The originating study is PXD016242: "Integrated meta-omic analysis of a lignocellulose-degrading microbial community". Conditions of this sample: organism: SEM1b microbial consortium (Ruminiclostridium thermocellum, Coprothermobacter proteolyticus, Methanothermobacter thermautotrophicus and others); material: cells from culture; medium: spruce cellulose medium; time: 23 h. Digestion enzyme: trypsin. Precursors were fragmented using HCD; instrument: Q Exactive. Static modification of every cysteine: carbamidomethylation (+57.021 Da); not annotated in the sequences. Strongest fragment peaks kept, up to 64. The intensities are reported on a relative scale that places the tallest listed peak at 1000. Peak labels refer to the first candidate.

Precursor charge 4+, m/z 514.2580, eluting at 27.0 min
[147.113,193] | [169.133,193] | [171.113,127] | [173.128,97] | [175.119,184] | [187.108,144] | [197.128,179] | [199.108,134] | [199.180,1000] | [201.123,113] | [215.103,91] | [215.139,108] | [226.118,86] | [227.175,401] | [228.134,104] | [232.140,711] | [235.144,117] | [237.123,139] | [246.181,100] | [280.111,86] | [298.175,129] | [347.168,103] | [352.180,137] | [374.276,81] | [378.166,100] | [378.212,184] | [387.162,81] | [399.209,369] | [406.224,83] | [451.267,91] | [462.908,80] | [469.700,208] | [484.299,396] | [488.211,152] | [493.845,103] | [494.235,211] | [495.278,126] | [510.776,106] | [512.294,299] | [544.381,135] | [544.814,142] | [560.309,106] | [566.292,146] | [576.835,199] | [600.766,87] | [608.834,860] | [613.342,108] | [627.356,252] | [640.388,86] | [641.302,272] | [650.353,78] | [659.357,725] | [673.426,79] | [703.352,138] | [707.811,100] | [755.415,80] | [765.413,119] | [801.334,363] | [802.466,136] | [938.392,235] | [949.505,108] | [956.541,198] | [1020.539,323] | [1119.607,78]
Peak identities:
175.119  y_1 +R
232.140  y_2 +G
347.168  y_3 +D
494.235  y_4 +F
641.302  y_5 +F
801.334  y_6 +C
938.392  y_7 +H
469.700  y_7^2
600.766  y_9^2 +YV
707.811  y_11^2 +DV
399.209  b_3 +RQN
512.294  b_4 +L
640.388  b_5 +K
755.415  b_6 +D
378.212  b_6^2
484.299  a_4
378.166  int(DVY)
Best match: RQNLKDVYVHCFFDGR
Confidence: 0.99
Elemental formula: C91H136N28O25S
Monoisotopic mass: 2052.9952 Da
Precursor error: +3.7 ppm
Matched intensity: 32%
Cleavages seen: 12 of 15
Protein: 2,3-bisphosphoglycerate-independent phosphoglycerate mutase (gpmI, A3DBQ2)
Protein positions: 138-153
Species: Acetivibrio thermocellus
Neutral mass: 2053.003 Da